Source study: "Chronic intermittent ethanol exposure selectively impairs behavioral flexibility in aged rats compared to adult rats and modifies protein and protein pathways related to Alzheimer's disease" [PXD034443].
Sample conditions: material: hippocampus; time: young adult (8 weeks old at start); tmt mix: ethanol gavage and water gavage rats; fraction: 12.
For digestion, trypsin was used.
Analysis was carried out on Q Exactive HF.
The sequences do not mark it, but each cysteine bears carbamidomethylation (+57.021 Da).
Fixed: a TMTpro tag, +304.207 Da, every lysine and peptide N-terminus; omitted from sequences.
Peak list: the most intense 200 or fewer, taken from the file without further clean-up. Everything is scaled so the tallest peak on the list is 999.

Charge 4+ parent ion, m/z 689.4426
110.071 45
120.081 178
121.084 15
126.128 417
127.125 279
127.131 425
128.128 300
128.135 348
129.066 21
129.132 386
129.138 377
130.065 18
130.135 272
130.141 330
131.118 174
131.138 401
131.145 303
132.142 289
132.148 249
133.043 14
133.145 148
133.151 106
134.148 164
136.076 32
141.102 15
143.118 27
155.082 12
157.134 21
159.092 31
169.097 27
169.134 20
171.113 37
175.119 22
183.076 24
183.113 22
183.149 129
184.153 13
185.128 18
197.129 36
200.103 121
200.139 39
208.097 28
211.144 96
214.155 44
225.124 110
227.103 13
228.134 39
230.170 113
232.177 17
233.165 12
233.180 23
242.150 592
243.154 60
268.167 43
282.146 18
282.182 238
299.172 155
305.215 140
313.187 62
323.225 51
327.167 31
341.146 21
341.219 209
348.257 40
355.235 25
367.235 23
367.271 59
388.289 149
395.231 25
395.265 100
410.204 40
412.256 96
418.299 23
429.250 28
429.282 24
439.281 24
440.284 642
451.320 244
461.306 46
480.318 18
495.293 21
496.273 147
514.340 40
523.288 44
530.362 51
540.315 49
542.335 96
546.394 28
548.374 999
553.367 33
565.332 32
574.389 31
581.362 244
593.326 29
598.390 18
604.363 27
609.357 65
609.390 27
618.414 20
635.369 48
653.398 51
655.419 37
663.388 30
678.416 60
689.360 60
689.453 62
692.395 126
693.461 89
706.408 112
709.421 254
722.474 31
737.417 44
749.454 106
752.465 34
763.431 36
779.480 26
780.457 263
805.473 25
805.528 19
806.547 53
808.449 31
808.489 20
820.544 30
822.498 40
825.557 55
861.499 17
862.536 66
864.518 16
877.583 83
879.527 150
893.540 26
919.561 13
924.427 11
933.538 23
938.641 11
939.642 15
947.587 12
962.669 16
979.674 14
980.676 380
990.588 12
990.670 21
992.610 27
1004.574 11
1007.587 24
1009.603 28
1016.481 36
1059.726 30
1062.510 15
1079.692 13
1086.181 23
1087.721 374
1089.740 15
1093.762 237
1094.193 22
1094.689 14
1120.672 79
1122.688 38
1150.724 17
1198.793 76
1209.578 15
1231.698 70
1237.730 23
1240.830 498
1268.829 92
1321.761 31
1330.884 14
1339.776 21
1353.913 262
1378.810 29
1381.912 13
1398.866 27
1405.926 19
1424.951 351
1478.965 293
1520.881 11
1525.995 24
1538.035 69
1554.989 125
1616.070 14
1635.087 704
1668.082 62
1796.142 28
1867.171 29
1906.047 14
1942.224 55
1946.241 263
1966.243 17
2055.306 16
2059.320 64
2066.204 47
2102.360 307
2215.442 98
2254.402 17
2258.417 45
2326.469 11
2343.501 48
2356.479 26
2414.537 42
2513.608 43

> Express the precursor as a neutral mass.
2753.741 Da; that is (m/z − 1.00728) times 4.

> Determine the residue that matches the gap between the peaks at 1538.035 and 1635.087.
Spacing 97.052 -> proline (P), residue mass 97.053.

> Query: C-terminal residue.
That is lysine (K).

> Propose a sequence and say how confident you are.
LQVAQLYPIAIFIKPK
P(correct): 99%

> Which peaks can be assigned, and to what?
120.08,immonium F
121.08,immonium F 13C
126.13,reporter
127.13,reporter
127.13,reporter
128.13,reporter
128.14,reporter
129.13,reporter
129.14,reporter
130.14,reporter
130.14,reporter
131.14,reporter
131.15,reporter
132.14,reporter
132.15,reporter
133.15,reporter
133.15,reporter
134.15,reporter
136.08,immonium Y
282.18,internal PIA
299.17,internal QVA
305.22,tag ion
313.19,internal AQL
395.27,internal PIAI
412.26,internal VAQL
418.30,b(1)
451.32,y(1)
530.36,y(2)-H2O
542.34,internal PIAIF
548.37,y(2)
655.42,internal PIAIFI
693.46,internal FIK
806.55,internal IFIK
962.67,y(3)-H2O
980.68,y(3)
1093.76,y(4)
1120.67,b(7)
1240.83,y(5)
1353.91,y(6)
1424.95,y(7)
1538.04,y(8)
1635.09,y(9)